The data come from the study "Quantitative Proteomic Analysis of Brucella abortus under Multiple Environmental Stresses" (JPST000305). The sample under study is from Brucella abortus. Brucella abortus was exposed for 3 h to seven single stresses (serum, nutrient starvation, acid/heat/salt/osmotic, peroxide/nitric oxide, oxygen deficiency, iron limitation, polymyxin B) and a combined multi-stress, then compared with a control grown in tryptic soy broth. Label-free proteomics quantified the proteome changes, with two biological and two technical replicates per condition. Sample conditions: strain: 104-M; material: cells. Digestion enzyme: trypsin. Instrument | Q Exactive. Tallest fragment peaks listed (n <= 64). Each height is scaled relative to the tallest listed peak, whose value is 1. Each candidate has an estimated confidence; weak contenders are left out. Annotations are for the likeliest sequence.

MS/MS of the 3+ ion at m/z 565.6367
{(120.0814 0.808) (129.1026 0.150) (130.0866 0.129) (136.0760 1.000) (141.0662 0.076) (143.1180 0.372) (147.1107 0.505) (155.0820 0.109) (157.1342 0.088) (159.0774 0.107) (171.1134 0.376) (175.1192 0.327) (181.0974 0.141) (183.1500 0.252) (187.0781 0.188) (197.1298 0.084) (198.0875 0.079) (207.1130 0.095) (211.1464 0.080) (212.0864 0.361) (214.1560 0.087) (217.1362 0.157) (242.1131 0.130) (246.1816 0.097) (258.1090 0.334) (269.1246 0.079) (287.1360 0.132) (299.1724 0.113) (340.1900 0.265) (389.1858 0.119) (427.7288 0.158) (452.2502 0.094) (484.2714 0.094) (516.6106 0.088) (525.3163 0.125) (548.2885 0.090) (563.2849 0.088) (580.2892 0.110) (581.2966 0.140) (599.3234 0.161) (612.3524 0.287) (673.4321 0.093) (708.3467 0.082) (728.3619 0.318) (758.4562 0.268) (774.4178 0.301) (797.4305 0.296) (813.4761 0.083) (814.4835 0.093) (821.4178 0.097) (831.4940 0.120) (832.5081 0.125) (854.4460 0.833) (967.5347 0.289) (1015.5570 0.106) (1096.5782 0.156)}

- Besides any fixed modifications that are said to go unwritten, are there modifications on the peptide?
  The answer is no.

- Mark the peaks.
  y1 +K 147.11
y4 +HLQ 525.32
y5 +S 612.35
y7 +GQ 797.43
y8 +G 854.45
y8 2+ 427.73
y9 +L 967.53
y9 2+ 484.27
y10 +E 1096.58
y15 2+ 774.42
y15 3+ 516.61
b4 389.19
b6 +PL 599.32
b7 +E 728.36
y1-H2O 129.10
y1-NH3 130.09
a2 217.14
internal-LG-CO 143.12
internal-PG 155.08
internal-LG 171.11
internal-PL-CO 183.15
internal-PL 211.15
internal-PGS 242.11
internal-PLE 340.19
internal-PGSPL 452.25
internal-PGSPLE 581.30
imm(F) 120.08

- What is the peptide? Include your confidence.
  FPGSPLELGGQSHLQK
Conf.: 99%
Lower-ranked matches: none close